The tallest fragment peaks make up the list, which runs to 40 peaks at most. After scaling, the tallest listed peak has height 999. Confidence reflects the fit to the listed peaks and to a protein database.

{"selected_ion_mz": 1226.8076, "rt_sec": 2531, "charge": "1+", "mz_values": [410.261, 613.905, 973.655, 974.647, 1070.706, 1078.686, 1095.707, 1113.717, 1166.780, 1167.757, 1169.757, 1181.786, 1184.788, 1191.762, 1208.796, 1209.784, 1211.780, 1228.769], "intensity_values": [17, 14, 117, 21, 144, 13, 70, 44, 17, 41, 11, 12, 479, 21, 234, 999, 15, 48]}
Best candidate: RPRKAFLLLL
How sure: strong
PTMs: none; Formula: C59H103N17O11; Mass error: -1.6 ppm; Share of listed intensity explained: 69%; Bonds covered: 4 of 9; Protein: Protein disulfide-isomerase A4 (PDIA4, P13667); Residues: 2-11; Organism: Homo sapiens
Marked peaks: 973.655 -> y8, 1070.706 -> y9, 410.261 -> b3, 1095.707 -> b9, 1078.686 -> b9-NH3, 1208.796 -> precursor-H2O, 1209.784 -> precursor-NH3

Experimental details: Species of origin: Homo sapiens. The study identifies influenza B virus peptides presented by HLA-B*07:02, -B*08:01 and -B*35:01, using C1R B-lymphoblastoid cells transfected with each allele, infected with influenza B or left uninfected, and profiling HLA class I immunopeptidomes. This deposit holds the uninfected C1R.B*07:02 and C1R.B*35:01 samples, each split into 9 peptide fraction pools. Sample conditions: strain: C1R.B*07:02; material: B-lymphoblastoid cells; genotype: transfected with HLA-B*07:02; treatment: uninfected; extract: HLA class I peptides immunopurified with W6/32 antibody; fraction: pool 1. No protease was added before measurement. Acquisition was done on Q Exactive.